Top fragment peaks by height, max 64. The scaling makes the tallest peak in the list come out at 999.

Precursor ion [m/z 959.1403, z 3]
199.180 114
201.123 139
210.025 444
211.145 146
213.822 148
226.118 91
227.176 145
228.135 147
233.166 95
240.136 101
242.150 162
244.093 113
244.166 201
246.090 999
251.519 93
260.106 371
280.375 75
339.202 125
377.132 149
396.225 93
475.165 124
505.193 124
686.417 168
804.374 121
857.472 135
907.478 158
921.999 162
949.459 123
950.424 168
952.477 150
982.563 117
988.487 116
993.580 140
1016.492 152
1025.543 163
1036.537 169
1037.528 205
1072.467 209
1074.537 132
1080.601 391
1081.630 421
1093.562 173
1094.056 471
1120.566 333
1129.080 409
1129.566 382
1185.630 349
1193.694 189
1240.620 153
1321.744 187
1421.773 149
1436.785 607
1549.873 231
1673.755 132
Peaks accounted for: 686.417 (y6), 993.580 (y9 +GHL), 1080.601 (y10 +S), 1193.694 (y11 +L), 1321.744 (y13 +GA), 1436.785 (y14 +D), 1549.873 (y15 +I), 1036.537 (y19^2), 1093.562 (y20^2 +N), 1129.080 (y21^2 +A), 1185.630 (y22^2 +L), 246.090 (b2 +MN), 377.132 (b3 +M), 505.193 (b4 +Q), 1120.566 (y21-NH3^2), 1240.620 (y23-H2O^2), 199.180 (int LI-CO), 201.123 (int LS), 227.176 (int LI), 242.150 (int QL), 244.093 (int DGA), 260.106 (int MQ), 1094.056 (y20^2 13C)
Best candidate: MNMQLANTEEYIDGALSGHLGEVLIR with an M+1 precursor
Probability correct: 85%
Could also be: anything else (confidence 15%)
Share of listed intensity explained: 55%; Protein match: Small nuclear ribonucleoprotein F (SNRPF, P62306); Taxon: Homo sapiens; Precursor neutral mass: 2874.399 Da (M+1 peak)

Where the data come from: Origin (species): Homo sapiens. Sample details: material: lung tissue; clinical group: lung adenocarcinoma tumor; method: nanoLC-MS/MS, Q Exactive Plus, data-dependent, label-free. These are HCD spectra.